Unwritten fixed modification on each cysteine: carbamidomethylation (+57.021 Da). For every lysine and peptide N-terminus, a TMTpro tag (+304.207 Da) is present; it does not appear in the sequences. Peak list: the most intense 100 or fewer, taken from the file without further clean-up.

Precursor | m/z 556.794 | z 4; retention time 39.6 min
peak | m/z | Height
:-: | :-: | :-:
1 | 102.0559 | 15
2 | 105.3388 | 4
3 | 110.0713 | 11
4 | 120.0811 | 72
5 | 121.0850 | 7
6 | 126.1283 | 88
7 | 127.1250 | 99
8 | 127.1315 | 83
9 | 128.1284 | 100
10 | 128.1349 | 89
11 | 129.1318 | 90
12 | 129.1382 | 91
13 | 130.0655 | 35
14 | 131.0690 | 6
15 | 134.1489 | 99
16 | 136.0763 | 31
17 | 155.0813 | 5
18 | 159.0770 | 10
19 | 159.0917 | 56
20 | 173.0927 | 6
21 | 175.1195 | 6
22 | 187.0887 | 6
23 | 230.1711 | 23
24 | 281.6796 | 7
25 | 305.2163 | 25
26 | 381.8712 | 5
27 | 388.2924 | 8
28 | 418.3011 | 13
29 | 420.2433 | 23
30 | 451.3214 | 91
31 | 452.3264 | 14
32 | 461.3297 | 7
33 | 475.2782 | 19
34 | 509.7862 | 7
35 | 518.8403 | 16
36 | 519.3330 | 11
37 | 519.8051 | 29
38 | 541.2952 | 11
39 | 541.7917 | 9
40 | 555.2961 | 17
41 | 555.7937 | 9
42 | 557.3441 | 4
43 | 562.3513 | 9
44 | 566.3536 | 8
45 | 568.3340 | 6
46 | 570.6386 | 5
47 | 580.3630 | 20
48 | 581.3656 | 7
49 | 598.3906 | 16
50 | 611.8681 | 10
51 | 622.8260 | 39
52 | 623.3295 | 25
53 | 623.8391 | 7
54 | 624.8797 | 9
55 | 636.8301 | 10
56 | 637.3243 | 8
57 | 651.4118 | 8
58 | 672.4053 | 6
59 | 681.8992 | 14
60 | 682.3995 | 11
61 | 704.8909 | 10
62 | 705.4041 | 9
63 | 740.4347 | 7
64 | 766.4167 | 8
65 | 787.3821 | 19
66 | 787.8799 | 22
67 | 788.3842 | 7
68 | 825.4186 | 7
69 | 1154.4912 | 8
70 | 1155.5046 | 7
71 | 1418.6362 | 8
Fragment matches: [(128.1284, "reporter ion"), (127.1250, "reporter ion"), (134.1489, "reporter ion"), (451.3214, "y1"), (129.1382, "reporter ion"), (129.1318, "reporter ion"), (128.1349, "reporter ion"), (126.1283, "reporter ion"), (127.1315, "reporter ion"), (159.0917, "W immonium"), (136.0763, "Y immonium"), (305.2163, "tag ion"), (420.2433, "b1"), (787.8799, "b9^2+ isotope"), (580.3630, "y2"), (475.2782, "b5^2+"), (787.3821, "b9^2+"), (102.0559, "E immonium"), (452.3264, "y1 isotope"), (636.8301, "b7^2+"), (562.3513, "y2-H2O"), (651.4118, "y3"), (766.4167, "y4"), (281.6796, "y2-H2O^2+"), (581.3656, "y2 isotope"), (788.3842, "b9^2+ 2nd isotope"), (672.4053, "b3-NH3")]
First choice: DIRPYCYWDAEK
Certainty: very high, 99%
Modifications: only the fixed ones
Molecular formula: C89[13C]14H152N20[15N]4O28S
Calculated monoisotopic mass: 2223.1280 Da
Matched intensity: 67%
Bonds covered: 7 of 11
Source protein: Aspartate aminotransferase, cytoplasmic (Got1, P05201)
Location: 155-166
Species: Mus musculus
Precursor neutral mass: 2223.147 Da

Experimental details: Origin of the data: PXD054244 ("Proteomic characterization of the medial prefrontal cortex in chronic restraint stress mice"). This sample is of Mus musculus origin. Experimental condition: material: medial prefrontal cortex. The digest was prepared with trypsin. Measured on Orbitrap Fusion Lumos.